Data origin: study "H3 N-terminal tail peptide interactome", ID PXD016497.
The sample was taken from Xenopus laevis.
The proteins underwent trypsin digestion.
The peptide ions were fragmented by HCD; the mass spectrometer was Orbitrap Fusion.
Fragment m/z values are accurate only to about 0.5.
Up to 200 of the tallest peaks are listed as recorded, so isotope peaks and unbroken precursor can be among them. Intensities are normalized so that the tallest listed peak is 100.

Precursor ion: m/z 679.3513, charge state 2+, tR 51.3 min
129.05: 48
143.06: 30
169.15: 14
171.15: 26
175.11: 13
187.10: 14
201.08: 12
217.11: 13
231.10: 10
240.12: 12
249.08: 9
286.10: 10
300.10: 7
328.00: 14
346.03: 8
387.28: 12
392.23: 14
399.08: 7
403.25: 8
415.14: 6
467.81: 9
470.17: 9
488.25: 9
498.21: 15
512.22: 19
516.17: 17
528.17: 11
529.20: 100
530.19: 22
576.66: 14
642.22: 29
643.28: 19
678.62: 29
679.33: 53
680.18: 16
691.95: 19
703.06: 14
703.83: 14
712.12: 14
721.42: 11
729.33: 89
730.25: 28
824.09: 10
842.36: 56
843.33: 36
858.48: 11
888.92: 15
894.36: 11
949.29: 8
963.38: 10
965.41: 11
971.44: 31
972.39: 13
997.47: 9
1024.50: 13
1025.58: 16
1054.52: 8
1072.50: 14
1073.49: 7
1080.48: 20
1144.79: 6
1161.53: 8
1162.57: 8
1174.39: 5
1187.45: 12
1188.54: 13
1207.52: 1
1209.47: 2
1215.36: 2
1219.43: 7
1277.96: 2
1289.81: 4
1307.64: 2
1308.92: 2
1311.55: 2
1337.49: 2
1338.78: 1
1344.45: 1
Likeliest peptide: GLDTEISIPQER [0.99]
Modified residues: none
Mass error: -0.3 ppm
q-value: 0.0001
Measured neutral mass: 1356.688 Da
Fragment matches:
y1 +R: 175.11
y4 +PQE: 529.20
y5 +I: 642.22
y6 +S: 729.33
y7 +I: 842.36
y8 +E: 971.44
y9 +T: 1072.50
y10 +D: 1187.45
b2 +GL: 171.15
b3 +D: 286.10
b5 +TE: 516.17
b10: 1054.52
y3-NH3: 415.14
y4-NH3: 512.22
b5-H2O: 498.21
a2: 143.06
a5: 488.25
y4 13C: 530.19
y6 13C: 730.25
y7 13C: 843.33
y8 13C: 972.39
y9 13C: 1073.49